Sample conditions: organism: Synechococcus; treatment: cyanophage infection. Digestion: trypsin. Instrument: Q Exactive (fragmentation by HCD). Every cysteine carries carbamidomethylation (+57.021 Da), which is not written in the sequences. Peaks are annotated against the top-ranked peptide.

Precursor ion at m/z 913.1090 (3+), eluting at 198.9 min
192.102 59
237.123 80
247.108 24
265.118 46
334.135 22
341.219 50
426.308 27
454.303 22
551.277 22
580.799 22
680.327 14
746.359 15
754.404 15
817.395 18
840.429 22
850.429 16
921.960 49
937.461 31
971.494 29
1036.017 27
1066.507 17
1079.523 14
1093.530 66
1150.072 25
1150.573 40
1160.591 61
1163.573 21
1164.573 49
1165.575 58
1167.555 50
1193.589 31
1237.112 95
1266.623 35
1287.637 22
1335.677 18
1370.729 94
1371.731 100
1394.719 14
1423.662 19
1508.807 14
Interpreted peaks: 237.123: a2, 247.108: b2-H2O, 265.118: b2, 551.277: y4, 680.327: y5, 754.404: y13^2, 840.429: y15^2, 850.429: y7, 921.960: y16^2, 937.461: y8, 971.494: y17^2, 1036.017: y18^2, 1066.507: y9, 1093.530: y19^2, 1150.072: y20^2, 1150.573: y20^2 isotope, 1167.555: y10, 1193.589: y21^2, 1237.112: y22^2, 1266.623: y11, 1287.637: y23^2, 1394.719: y12
Call: YTSSLDEVYGDLKVTESGLEFQEK
Probability correct: 0.99
Theoretical neutral mass: 2736.3018 Da | Mass error: +1.2 ppm | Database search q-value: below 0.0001 | Observed mass: 2736.305 Da | Residues the ladder does not order: G10-D11, G18-L19, F21-K24
Probably mixed in: AVLGLPIPSITTADAAASR, 2+, precursor 912.52. Ions: 341.219: b4, 454.303: b5, 1160.591: y12, 1370.729: y14